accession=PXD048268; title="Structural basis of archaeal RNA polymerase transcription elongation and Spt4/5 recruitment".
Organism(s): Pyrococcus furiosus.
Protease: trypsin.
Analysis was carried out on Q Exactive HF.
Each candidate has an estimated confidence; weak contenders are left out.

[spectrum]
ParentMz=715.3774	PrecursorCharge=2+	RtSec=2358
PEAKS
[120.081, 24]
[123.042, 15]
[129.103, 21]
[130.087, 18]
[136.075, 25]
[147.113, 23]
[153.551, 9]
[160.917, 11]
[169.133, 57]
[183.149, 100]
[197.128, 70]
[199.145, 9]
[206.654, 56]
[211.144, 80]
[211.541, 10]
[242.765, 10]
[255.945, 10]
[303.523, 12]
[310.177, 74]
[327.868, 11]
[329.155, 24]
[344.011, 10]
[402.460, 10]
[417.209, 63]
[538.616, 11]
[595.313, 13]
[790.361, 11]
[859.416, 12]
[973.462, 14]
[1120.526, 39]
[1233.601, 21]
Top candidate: VPLFNTYAVDYK (strong)
Precursor error: +7.9 ppm
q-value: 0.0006
Order not fixed by the main ion series: V1-P2, T6-Y7, A8-D10
Marked peaks:
| m/z | ion |
|---|---|
| 147.113 | y1 |
| 310.177 | y2 |
| 595.313 | y5 |
| 859.416 | y7 |
| 973.462 | y8 |
| 1120.526 | y9 |
| 1233.601 | y10 |
| 197.128 | b2 |
| 129.103 | y1-H2O |
| 130.087 | y1-NH3 |
| 169.133 | a2 |
| 183.149 | internal PL-CO |
| 211.144 | internal PL |
| 120.081 | imm(F) |
| 136.075 | imm(Y) |